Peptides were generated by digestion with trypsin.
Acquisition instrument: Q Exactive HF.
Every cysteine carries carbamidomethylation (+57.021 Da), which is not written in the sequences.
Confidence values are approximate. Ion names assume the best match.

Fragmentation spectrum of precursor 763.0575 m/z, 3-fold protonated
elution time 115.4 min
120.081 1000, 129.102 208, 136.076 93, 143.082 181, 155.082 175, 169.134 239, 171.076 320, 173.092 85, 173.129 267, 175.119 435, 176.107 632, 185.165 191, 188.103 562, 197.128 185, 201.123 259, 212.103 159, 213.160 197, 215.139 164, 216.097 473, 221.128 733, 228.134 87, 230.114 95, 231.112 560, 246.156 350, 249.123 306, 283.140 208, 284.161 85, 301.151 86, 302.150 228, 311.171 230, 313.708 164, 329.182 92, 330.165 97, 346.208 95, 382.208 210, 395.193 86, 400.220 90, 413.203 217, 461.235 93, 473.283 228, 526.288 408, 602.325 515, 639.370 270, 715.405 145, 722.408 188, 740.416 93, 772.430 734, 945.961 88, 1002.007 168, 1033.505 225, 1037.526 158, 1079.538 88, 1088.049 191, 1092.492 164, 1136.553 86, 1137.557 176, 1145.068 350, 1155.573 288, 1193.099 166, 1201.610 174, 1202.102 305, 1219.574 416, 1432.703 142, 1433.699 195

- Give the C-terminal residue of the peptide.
  Arginine (R)

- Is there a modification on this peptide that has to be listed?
  Yes; oxidation on M14.

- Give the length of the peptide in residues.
  21 residues.

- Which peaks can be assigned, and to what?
  175.119 (y1); 188.103 (a2); 216.097 (b2); 246.156 (y2); 284.161 (int PVS); 330.165 (int SEL); 395.193 (b4-NH3); 413.203 (int PVSE); 473.283 (y4); 526.288 (int PVSEL); 602.325 (y5); 639.370 (int PVSELI); 715.405 (y6); 772.430 (y7); 1033.505 (y9); 1155.573 (y11-CH4SO); 1219.574 (y11); 1433.699 (y13)

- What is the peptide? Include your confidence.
  NTPVSELITLGENM[+15.9949]GLENLAR
Posterior probability: 0.99

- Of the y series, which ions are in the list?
  y1, y2, y4, y5, y6, y7, y9, y11 and y13.

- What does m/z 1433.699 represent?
  The identity of the m/z 1433.699 peak is y13: the last 13 residues (TLGENMGLENLAR), charge 1+.